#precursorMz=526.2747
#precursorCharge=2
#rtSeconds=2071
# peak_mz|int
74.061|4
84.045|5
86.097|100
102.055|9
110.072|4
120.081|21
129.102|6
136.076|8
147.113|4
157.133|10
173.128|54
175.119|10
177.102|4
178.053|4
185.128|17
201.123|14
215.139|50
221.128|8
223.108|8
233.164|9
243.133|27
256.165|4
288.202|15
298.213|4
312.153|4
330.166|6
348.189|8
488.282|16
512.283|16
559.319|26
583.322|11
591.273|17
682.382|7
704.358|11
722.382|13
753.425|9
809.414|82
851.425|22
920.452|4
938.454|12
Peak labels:
175.119	y1+
288.202	y2+
488.282	y4+
559.319	y5+
722.382	y6+
809.414	y7+
938.454	y8+
243.133	b2+
330.166	b3+
920.452	y8-H2O+
312.153	b3-H2O+
215.139	a2+
84.045	imm E-H2O
86.097	imm L/I
102.055	imm E
136.076	imm Y
Sequence: LESYAAELR, very strong, 99%
Modified residues: none | Calculated monoisotopic mass: 1050.5346 Da | Precursor error: +0.3 ppm | Bonds covered: 7 of 8 | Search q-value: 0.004 | Protein match: Short-chain dehydrogenase/reductase (RAM_46940, A0A9R0P7K8) | Location: 43-51 | Organism: Amycolatopsis mediterranei | Measured neutral mass: 1050.535 Da | Order not shown by the fragments: A6-E7
Looks chimeric with: LAIAVAPGNPK, 2+, precursor 525.82. Ions: y1+ 147.113, b2+ 185.128, b3+ 298.213, y5+ 512.283, y6+ 583.322, y8+ 753.425

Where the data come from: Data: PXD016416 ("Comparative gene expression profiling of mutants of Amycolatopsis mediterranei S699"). The sample was taken from Amycolatopsis mediterranei S699. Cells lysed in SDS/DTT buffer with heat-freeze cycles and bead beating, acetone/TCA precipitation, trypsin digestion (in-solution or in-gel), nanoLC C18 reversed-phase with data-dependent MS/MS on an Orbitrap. Conditions of this sample: material: cells. Proteolysis: trypsin. Instrument: Q Exactive.